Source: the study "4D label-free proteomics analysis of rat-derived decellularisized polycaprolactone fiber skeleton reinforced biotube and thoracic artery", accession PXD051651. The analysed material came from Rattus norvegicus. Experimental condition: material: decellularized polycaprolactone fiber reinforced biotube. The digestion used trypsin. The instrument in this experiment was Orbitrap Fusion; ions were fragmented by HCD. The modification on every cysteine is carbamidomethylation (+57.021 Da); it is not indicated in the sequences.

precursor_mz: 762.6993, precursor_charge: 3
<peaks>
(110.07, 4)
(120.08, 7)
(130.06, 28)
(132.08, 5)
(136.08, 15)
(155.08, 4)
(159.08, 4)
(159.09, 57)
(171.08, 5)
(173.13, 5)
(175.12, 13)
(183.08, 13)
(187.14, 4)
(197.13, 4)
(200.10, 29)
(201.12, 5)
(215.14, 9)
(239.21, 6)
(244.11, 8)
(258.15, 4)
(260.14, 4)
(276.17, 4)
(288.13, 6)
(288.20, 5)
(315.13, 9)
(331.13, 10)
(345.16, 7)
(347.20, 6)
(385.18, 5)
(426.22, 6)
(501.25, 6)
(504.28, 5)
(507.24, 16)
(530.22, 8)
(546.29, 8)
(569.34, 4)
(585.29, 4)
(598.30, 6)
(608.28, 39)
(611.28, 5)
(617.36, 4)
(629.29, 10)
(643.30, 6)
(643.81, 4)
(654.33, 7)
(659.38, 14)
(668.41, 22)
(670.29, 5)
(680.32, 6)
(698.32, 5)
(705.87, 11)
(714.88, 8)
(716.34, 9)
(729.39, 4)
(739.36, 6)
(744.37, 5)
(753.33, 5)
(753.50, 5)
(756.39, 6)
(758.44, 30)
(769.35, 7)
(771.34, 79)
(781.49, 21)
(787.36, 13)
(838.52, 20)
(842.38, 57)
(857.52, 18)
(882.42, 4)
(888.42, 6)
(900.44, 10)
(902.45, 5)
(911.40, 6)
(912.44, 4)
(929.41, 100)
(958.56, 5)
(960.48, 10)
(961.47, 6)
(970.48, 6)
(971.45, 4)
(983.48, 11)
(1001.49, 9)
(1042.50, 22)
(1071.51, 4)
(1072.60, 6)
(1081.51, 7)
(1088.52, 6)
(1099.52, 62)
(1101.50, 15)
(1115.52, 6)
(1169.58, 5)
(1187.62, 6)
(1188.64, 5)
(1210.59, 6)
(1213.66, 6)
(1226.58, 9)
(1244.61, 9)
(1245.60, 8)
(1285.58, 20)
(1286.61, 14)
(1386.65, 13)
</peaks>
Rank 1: AQDSGAVSALTWGLSAYTCATR (high, 99%)
Mods: only the fixed ones
Theoretical neutral mass: 2285.0746 Da
Mass error: +0.6 ppm
Matched intensity: 61%
Bond coverage: 17 of 21
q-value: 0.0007
Species: Rattus norvegicus
Observed mass: 2285.076 Da
Ion assignments: 136.08 immonium Y | 159.08 SA internal | 159.09 immonium W | 173.13 LS-CO internal | 175.12 y1+ | 183.08 b2-NH3+ | 187.14 LT-CO internal | 197.13 LT-H2O internal | 200.10 b2+ | 201.12 LS internal | 215.14 LT internal | 244.11 WG internal | 258.15 AVS internal | 260.14 TW-CO internal | 276.17 y2+ | 288.13 TW internal | 315.13 b3+ | 331.13 QDS internal | 347.20 y3+ | 507.24 y4+ | 530.22 b6+ | 608.28 y5+ | 611.28 b7-H2O+ | 629.29 b7+ | 643.30 y11++ | 698.32 b8-H2O+ | 753.33 y6-H2O+ | 769.35 b9-H2O+ | 771.34 y6+ | 787.36 b9+ | 842.38 y7+ | 882.42 b10-H2O+ | 900.44 b10+ | 911.40 y8-H2O+ | 929.41 y8+ | 983.48 b11-H2O+ | 1001.49 b11+ | 1042.50 y9+ | 1081.51 y10-H2O+ | 1099.52 y10+ | 1169.58 b12-H2O+ | 1226.58 b13-H2O+ | 1285.58 y11+ | 1386.65 y12+
Looks chimeric with: RLGELVLGPYDNTVVLEELR/3 at m/z 762.42, with 288.20 y2+ | 546.29 y4+ | 569.34 b5+ | 659.38 y5+ | 758.44 y6+ | 781.49 b7+ | 958.56 y8+ | 1072.60 y9+ | 1213.66 b11+